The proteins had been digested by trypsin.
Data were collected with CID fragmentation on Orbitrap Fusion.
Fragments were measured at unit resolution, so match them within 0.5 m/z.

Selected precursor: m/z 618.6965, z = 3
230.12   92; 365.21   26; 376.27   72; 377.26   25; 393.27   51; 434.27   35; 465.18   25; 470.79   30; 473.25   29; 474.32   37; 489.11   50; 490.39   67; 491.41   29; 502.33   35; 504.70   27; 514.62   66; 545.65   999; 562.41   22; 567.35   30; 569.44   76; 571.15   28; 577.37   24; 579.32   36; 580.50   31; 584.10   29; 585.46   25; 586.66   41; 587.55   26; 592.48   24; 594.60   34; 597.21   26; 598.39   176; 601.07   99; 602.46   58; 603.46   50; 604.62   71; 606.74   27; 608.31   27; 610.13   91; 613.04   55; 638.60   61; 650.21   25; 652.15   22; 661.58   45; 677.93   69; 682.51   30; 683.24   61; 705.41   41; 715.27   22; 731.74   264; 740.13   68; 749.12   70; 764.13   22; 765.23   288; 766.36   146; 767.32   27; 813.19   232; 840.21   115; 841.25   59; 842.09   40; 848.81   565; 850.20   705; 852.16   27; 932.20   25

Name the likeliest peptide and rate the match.
[TMT6plex]-YWADIK[TMT6plex]ENK[TMT6plex] (0.99)

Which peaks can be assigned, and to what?
y1 376.27
y2 490.39
y5++ 545.65
y8++ 731.74
b1 393.27
b2 579.32
b3 650.21
b4 765.23
a1 365.21
y1 13C 377.26
y2 13C 491.41
b4 13C 766.36

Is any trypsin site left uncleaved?
The enzyme failed to cut after K6, giving a count of 1.

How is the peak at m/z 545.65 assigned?
It is y5++ at m/z 545.65: the last 5 residues (IKENK), charge 2+.

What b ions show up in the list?
b1, b2, b3 and b4.

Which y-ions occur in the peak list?
y1, y2, y5 and y8.